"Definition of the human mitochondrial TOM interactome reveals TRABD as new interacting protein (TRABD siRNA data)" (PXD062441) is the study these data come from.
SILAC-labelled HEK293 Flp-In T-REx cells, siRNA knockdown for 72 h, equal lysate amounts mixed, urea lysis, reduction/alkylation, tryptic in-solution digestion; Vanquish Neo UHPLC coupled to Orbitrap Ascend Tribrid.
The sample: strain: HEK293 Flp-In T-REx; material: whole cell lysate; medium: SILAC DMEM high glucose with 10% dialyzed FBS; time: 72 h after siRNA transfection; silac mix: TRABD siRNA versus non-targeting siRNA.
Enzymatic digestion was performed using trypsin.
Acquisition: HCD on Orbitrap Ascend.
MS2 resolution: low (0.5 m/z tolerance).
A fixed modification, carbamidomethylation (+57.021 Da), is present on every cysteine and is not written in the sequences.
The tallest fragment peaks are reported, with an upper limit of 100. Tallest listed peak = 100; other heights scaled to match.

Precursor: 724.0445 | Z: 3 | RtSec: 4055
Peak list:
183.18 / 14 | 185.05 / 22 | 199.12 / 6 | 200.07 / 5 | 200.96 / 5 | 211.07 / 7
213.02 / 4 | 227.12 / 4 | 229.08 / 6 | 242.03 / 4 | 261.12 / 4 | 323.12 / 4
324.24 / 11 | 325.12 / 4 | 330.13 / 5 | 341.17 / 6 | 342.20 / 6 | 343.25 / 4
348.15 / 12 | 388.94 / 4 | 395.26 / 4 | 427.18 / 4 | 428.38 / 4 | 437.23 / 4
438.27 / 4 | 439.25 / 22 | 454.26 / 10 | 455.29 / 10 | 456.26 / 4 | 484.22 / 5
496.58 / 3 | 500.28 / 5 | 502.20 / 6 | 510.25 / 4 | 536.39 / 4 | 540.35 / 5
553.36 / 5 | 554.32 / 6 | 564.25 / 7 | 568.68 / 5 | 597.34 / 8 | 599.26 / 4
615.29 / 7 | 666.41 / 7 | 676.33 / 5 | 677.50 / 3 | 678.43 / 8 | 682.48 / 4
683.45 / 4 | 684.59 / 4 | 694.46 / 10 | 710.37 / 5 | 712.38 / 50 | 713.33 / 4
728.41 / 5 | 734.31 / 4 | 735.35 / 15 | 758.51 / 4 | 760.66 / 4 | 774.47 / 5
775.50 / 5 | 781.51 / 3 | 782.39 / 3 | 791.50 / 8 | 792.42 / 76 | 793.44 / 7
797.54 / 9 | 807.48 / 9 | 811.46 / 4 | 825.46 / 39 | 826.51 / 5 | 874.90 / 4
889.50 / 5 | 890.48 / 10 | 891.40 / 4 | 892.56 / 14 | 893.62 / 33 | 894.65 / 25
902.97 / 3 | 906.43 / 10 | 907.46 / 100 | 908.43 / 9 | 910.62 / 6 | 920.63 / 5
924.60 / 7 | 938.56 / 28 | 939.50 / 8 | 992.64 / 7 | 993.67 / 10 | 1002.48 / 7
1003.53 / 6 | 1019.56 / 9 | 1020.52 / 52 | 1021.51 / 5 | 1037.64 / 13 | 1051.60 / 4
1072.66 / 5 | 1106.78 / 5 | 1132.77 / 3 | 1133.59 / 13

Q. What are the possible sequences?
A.
* LVPLLDTGDIIIDGGNSEYR(+10) (0.99)

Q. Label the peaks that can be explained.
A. 185.05 = y1 | 348.15 = y2 | 454.26 = y8++ | 536.39 = b5 | 564.25 = y4 | 678.43 = y5 | 735.35 = y6 | 791.50 = b8-H2O | 792.42 = y7 | 793.44 = y7 isotope | 890.48 = y8-NH3 | 891.40 = y8-NH3 isotope | 907.46 = y8 | 908.43 = y8 isotope | 924.60 = b9 | 993.67 = b19++ | 1002.48 = y9-H2O | 1020.52 = y9 | 1021.51 = y9 isotope | 1037.64 = b10 | 1133.59 = y10

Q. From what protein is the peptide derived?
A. 6-phosphogluconate dehydrogenase, decarboxylating (PGD, P52209), residues 88 to 107.

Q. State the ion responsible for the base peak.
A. m/z 907.46 represents y8, namely the last 8 residues (DGGNSEYR), charge 1+.

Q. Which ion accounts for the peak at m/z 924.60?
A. The identity of the m/z 924.60 peak is b9: the first 9 residues (LVPLLDTGD), charge 1+.

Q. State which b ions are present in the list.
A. b5, b9, b10 and b19.